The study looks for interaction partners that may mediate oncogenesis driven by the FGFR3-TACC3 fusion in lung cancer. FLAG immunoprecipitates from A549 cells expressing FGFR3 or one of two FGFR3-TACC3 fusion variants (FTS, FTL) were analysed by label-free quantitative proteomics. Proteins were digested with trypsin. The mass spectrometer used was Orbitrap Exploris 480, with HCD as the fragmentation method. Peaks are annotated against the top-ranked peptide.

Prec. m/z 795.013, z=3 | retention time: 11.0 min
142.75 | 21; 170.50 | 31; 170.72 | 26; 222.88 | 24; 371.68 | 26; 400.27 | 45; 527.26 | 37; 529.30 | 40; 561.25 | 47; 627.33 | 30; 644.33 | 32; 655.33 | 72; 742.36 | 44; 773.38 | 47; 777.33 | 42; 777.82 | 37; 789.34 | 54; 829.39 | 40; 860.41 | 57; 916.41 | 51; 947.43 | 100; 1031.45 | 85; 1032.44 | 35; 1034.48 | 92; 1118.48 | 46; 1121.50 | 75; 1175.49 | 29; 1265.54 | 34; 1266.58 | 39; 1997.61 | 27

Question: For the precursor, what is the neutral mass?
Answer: Neutral mass: 2382.017 Da; formula: (m/z − 1.00728) × 3.

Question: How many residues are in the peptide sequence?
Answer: Residues: 22.

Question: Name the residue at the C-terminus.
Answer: K, lysine.

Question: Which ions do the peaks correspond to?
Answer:
400.27: y3
529.30: y4
644.33: y5
773.38: y6
860.41: y7
947.43: y8
1034.48: y9
1121.50: y10
561.25: y10^2
1265.54: y12
777.82: y15^2
527.26: b4
655.33: b5
742.36: b6
371.68: b6^2
829.39: b7
916.41: b8
1031.45: b9
1118.48: b10
1175.49: b11
789.34: parent-NH3^3

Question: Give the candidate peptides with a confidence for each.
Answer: RQNQQSSSDSGSSSSSEDERPK
Certainty: 99%

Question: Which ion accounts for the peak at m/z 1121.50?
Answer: The peak at m/z 1121.50 belongs to y10, i.e. the last 10 residues (SSSSEDERPK), charge 1+.

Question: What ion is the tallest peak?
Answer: The ion observed at m/z 947.43 is y8. It represents the last 8 residues (SSEDERPK), charge 1+.